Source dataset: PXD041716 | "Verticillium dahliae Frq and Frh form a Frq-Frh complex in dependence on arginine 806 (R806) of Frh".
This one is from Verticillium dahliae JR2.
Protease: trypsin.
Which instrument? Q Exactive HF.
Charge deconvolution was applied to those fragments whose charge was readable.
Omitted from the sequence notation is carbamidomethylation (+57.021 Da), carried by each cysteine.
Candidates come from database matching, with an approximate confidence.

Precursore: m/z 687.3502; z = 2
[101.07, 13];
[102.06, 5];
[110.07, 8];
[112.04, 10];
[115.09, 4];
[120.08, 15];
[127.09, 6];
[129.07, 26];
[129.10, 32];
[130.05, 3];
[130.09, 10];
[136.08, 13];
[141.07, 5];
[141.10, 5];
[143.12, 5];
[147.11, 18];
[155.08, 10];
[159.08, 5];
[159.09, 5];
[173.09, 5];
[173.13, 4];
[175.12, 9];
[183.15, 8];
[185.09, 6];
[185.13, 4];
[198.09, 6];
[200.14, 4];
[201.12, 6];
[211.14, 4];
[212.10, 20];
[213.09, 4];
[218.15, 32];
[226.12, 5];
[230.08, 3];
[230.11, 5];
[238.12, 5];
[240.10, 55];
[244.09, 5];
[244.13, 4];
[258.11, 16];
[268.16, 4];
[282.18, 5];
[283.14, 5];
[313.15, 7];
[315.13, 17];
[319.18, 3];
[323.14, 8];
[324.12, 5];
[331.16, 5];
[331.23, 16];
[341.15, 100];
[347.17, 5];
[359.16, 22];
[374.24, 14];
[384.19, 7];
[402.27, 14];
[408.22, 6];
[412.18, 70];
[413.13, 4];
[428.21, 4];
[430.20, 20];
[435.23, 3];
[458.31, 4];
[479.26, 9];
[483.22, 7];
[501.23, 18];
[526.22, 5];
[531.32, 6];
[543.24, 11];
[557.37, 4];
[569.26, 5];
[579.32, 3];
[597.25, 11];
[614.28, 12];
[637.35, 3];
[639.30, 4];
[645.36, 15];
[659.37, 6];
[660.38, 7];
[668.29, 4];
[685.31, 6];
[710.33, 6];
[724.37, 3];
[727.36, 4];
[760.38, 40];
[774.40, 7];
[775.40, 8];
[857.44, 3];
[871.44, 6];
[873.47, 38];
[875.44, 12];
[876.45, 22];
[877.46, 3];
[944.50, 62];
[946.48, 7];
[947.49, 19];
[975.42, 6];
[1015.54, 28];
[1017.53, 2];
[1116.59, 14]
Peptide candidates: {"(ac)-SQTAALDNEAIAK": "99%"}
Mods: acetylation on the N-terminus; Calculated mass: 1372.6834 Da; Backbone bonds with an ion: 12 of 12; Measured neutral mass: 1372.686 Da; Order not shown by the fragments: none
Assignments:
* 101.07 = imm(Q)
* 102.06 = a_1
* 129.10 = y_1-18
* 130.05 = b_1
* 130.09 = y_1-17
* 147.11 = y_1
* 155.08 = TA-18 internal
* 173.09 = TA internal
* 185.13 = AL internal
* 200.14 = y_2-18
* 201.12 = y_2-17
* 218.15 = y_2
* 226.12 = TAA-18 internal
* 230.08 = DN internal
* 230.11 = a_2
* 240.10 = b_2-18
* 244.09 = NE internal
* 244.13 = TAA internal
* 258.11 = b_2
* 315.13 = NEA internal
* 331.16 = a_3
* 331.23 = y_3
* 341.15 = b_3-18
* 359.16 = b_3
* 402.27 = y_4
* 412.18 = b_4-18
* 428.21 = NEAI internal
* 483.22 = b_5-18
* 501.23 = b_5
* 531.32 = y_5
* 645.36 = y_6
* 760.38 = y_7
* 873.47 = y_8
* 944.50 = y_9
* 1015.54 = y_10
* 1116.59 = y_11